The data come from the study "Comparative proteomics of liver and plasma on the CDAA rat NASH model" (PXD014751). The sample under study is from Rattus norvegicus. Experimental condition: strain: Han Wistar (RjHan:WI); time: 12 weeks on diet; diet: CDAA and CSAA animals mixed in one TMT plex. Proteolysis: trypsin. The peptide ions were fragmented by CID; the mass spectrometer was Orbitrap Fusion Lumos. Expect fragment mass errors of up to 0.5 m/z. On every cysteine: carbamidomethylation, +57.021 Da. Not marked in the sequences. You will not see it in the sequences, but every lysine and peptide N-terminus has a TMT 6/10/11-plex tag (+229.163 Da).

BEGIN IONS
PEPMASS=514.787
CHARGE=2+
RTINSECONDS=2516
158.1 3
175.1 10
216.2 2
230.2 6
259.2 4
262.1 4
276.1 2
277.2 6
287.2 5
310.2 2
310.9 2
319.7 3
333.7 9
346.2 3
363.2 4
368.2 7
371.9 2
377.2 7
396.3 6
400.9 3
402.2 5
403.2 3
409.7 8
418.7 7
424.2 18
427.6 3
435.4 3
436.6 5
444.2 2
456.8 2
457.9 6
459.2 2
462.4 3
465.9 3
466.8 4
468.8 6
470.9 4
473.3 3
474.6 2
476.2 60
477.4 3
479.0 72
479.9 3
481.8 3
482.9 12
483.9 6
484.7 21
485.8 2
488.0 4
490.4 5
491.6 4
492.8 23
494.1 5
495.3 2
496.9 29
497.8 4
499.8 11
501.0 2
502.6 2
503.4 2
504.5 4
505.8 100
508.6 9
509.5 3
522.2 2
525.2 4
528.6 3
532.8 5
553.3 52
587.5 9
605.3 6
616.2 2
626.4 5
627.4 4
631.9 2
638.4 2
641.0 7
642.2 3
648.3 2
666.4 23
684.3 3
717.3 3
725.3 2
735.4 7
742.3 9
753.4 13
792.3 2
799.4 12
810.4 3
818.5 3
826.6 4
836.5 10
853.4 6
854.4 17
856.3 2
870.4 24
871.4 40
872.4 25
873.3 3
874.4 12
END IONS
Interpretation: GHELSTR
Match probability: 99%
Modified residues: only the fixed ones; Molecular formula: C40[13C]4H74N13[15N]O14; Matched intensity: 41%; Organism: Rattus norvegicus; Measured neutral mass: 1027.559 Da; Specificity: one end was not made by the enzyme; Stretches of unproven order: none
Explained peaks: y1 at 175.1, y2 at 276.1, y3 at 363.2, y4 at 476.2, y5 at 605.3, y6 at 742.3, b1 at 287.2, b2 at 424.2, b3 at 553.3, b4 at 666.4, b4++ at 333.7, b5 at 753.4, b6 at 854.4, y1-NH3 at 158.1, y3-NH3 at 346.2, y4-NH3 at 459.2, b5-H2O at 735.4, b6-H2O at 836.5, a2 at 396.3, a3 at 525.2, precursor-H2O++ at 505.8, y4 13C at 477.4